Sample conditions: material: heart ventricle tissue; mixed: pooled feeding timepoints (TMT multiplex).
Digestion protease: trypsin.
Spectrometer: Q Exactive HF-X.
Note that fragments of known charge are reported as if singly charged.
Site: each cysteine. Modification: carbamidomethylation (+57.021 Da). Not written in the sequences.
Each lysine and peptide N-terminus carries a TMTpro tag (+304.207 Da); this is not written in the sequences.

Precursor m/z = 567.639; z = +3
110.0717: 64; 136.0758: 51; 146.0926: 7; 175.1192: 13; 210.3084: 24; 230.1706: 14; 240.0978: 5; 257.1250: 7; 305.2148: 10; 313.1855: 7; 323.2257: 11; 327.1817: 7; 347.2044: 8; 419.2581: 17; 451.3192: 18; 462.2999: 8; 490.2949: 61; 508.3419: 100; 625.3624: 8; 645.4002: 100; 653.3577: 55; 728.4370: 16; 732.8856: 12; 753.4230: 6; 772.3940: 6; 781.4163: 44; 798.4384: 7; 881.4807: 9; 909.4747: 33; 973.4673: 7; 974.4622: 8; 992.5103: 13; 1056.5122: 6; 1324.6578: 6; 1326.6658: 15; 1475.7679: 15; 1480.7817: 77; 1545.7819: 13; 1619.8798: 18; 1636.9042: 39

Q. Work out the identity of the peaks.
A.
m/z 110.07: immonium H
m/z 136.08: immonium Y
m/z 257.13: int. QQ
m/z 305.21: whole tag
m/z 419.26: b1
m/z 451.32: y1
m/z 462.30: a2
m/z 490.29: b2
m/z 508.34: y2
m/z 625.36: a3
m/z 645.40: y3
m/z 653.36: b3
m/z 728.44: y4-CH4SO
m/z 753.42: a4
m/z 781.42: b4
m/z 881.48: a5
m/z 909.47: b5
m/z 992.51: b6-CH4SO
m/z 1056.51: b6

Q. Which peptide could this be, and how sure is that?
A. {"NAYQQM[+15.9949]HGK": 0.99}

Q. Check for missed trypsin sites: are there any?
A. No missed sites.

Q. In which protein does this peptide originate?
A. Annexin (ANXA1, A0A9F2Q3T3), residues 77 to 85.

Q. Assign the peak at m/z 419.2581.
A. Ion b1 is the peak at m/z 419.2581: the first residue (N), charge 1+.